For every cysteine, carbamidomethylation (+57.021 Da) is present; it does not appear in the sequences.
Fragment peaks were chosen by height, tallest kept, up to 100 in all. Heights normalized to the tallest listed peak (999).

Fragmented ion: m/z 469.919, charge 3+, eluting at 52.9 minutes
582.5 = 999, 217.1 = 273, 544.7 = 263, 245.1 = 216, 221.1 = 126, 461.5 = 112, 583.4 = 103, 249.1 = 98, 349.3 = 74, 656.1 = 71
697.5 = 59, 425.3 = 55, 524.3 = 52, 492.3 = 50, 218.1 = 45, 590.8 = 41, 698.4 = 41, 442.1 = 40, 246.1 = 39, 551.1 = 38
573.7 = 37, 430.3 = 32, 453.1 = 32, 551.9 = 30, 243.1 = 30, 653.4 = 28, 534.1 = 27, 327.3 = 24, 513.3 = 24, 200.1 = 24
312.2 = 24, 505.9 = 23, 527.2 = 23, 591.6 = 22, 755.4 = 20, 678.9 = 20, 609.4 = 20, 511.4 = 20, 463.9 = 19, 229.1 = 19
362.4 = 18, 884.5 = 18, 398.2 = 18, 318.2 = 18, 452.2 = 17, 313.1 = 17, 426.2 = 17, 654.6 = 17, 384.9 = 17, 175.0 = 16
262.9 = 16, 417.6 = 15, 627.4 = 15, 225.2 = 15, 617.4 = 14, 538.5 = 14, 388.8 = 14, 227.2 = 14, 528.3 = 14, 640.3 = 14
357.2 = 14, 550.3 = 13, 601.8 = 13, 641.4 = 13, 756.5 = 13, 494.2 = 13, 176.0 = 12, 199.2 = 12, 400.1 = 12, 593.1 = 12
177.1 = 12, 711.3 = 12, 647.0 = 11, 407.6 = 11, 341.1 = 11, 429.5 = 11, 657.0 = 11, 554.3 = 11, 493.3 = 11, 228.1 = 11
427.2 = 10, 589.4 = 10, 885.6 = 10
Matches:
1. PFPANLDEVLHR, 99%
PTMs: none | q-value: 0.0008 | Precursor neutral mass: 1406.735 Da | Specificity: one end was not made by the enzyme | Order not shown by the fragments: P3-N5, L6-D7, H11-R12
Ions assigned: 217.1: a2, 245.1: b2, 312.2: y2, 425.3: y3, 426.2: y3 isotope, 492.3: b9++, 524.3: y4, 527.2: b5, 582.5: y10++, 653.4: y5, 656.1: y11++, 755.4: b7, 756.5: b7 isotope

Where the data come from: Sample source (organism): Cutibacterium granulosum DSM 20700. Proteolysis was carried out with trypsin. Instrument: Orbitrap Fusion Lumos (fragmentation by CID). Fragment m/z values are accurate only to about 0.5.